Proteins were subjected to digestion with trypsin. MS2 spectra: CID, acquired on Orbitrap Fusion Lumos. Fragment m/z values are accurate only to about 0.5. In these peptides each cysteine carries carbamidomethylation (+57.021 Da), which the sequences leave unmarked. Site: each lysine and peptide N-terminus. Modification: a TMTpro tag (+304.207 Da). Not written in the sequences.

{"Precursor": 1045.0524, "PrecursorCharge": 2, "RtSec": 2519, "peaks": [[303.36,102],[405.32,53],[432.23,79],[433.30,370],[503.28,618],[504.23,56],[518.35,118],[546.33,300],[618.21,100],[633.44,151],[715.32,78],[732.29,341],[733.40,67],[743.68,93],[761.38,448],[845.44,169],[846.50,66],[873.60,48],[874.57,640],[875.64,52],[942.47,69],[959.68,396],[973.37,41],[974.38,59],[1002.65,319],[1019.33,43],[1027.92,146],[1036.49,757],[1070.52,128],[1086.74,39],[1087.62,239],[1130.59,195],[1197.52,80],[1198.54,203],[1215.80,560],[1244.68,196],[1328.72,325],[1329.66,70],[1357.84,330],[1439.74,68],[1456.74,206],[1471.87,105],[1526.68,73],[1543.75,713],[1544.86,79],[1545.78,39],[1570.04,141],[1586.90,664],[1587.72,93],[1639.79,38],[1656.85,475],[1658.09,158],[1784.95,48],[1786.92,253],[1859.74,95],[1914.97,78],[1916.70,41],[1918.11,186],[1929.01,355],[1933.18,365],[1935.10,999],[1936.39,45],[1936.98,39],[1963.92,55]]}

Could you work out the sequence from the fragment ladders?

For the precursor at m/z 1045.0524 in charge state 2+, the neutral mass is 2088.090 Da.

The y ladder begins at 19.018 (water plus a proton) and is read from the C-terminus:
y2 303.36: +284.34 = a gap, perhaps F + H, or H + M(+15.99), or Q + R
y3 432.23: +128.87 = E
y4 503.28: +71.05 = A
y5 618.21: +114.93 = D
y6 732.29: +114.08 = N
y7 845.44: +113.15 = L/I
y8 959.68: +114.24 = N
y9 1087.62: +127.94 = Q
y10 1215.80: +128.18 = Q
y11 1328.72: +112.92 = L/I
y12 1456.74: +128.02 = Q
y13 1543.75: +87.01 = S
y14 1656.85: +113.10 = L/I
Going from the last y ion to the whole peptide (MH+): 432.25 = Q with the terminal +304.21

b series, read from the N-terminus, beginning at a proton (1.007):
b1 433.30: +432.29 = Q with the terminal +304.21
b2 546.33: +113.03 = L/I
b3 633.44: +87.11 = S
b4 761.38: +127.94 = Q
b5 874.57: +113.19 = L/I
b6 1002.65: +128.08 = Q
b7 1130.59: +127.94 = Q
b8 1244.68: +114.09 = N
b9 1357.84: +113.16 = L/I
b10 1471.87: +114.03 = N
b11 1586.90: +115.03 = D
b13 1786.92: +200.02 = a gap, perhaps A + E, or L/I + S, or T + V
b14 1914.97: +128.05 = Q
(MH+ - H2O) less the final b ion: 156.12 = R

The assignment is QISQIQQNINDAEQR, and calculation gives its mass as 2088.088 Da. Caveat: nothing in these steps tells L from I.

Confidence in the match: almost certain, 99%
Assigned peaks: 1036.49 is precursor-H2O++, 1543.75 is y13, 1586.90 is b11, 874.57 is b5, 503.28 is y4, 1215.80 is y10, 1656.85 is y14, 761.38 is b4, 959.68 is y8, 433.30 is b1, 732.29 is y6, 1357.84 is b9, 1328.72 is y11, 1002.65 is b6, 546.33 is b2, 1786.92 is b13, 1087.62 is y9, 1456.74 is y12, 1198.54 is y10-NH3, 1244.68 is b8, 1130.59 is b7, 845.44 is y7, 633.44 is b3, 1070.52 is y9-NH3, 518.35 is a2, 1471.87 is b10, 303.36 is y2, 618.21 is y5, 1587.72 is b11 M+1, 1197.52 is y10-H2O, 1544.86 is y13 M+1, 432.23 is y3, 1914.97 is b14, 715.32 is y6-NH3, 1526.68 is y13-NH3, 1329.66 is y11 M+1, 942.47 is y8-NH3, 1439.74 is y12-NH3, 504.23 is y4 M+1, 405.32 is a1, 875.64 is b5 M+1, 1639.79 is y14-NH3